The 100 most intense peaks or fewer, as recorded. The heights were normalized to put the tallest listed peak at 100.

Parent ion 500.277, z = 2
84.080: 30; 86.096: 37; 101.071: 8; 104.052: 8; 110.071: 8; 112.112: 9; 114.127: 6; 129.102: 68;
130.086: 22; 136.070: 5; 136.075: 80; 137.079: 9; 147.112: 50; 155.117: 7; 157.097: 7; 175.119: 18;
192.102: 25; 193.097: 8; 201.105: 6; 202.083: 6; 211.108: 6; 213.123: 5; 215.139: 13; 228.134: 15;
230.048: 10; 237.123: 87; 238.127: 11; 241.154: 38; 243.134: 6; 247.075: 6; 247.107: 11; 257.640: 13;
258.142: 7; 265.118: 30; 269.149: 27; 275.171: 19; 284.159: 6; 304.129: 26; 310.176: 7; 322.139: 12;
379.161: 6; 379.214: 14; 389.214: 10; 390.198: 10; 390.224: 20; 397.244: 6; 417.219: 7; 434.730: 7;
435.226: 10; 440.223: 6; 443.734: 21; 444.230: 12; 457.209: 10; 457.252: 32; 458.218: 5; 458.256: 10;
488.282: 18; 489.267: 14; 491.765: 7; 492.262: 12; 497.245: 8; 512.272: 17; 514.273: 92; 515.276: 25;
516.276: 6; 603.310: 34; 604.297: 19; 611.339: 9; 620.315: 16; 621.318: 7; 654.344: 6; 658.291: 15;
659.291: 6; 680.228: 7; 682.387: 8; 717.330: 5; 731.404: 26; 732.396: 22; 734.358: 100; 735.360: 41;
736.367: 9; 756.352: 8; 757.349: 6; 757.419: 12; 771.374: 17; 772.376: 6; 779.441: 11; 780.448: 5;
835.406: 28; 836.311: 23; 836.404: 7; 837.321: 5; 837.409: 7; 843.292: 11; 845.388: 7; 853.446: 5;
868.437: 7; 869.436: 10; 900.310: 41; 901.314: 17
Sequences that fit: no peptide assigned
Neutral mass: 998.539 Da

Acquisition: This one is from Prevotella intermedia ATCC 25611 = DSM 20706. Experimental condition: strain: ATCC 25611. Proteolysis was carried out with trypsin. Spectrometer: Orbitrap Fusion Lumos.